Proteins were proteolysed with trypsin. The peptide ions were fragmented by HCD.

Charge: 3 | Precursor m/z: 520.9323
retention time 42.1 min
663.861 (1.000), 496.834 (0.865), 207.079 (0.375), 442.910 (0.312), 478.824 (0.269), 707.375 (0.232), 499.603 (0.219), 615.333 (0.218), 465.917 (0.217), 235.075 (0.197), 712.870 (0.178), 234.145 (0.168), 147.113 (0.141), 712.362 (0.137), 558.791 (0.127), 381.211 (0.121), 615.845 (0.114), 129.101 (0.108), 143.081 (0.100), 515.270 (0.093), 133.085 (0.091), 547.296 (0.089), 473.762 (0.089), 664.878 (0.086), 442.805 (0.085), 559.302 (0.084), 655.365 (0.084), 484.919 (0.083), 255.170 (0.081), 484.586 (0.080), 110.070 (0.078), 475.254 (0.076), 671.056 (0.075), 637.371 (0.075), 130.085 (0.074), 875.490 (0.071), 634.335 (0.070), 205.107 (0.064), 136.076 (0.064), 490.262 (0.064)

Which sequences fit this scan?
M[Oxidation]SPIERLEHAFSK - almost certain

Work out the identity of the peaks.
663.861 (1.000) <y11^2+>, 496.834 (0.865) <?>, 207.079 (0.375) <a2>, 442.910 (0.312) <y11^3+>, 478.824 (0.269) <?>, 707.375 (0.232) <y12^2+>, 499.603 (0.219) <p-CH4SO^3+>, 615.333 (0.218) <y10^2+>, 465.917 (0.217) <?>, 235.075 (0.197) <b2>, 712.870 (0.178) <?>, 234.145 (0.168) <y2>, 147.113 (0.141) <y1>, 712.362 (0.137) <?>, 558.791 (0.127) <y9^2+>, 381.211 (0.121) <y3>, 615.845 (0.114) <?>, 129.101 (0.108) <y1-H2O>, 143.081 (0.100) <?>, 515.270 (0.093) <?>, 133.085 (0.091) <?>, 547.296 (0.089) <?>, 473.762 (0.089) <?>, 664.878 (0.086) <?>, 442.805 (0.085) <?>, 559.302 (0.084) <?>, 655.365 (0.084) <?>, 484.919 (0.083) <?>, 255.170 (0.081) <?>, 484.586 (0.080) <?>, 110.070 (0.078) <imm H>, 475.254 (0.076) <?>, 671.056 (0.075) <?>, 637.371 (0.075) <?>, 130.085 (0.074) <y1-NH3>, 875.490 (0.071) <?>, 634.335 (0.070) <?>, 205.107 (0.064) <?>, 136.076 (0.064) <?>, 490.262 (0.064) <?>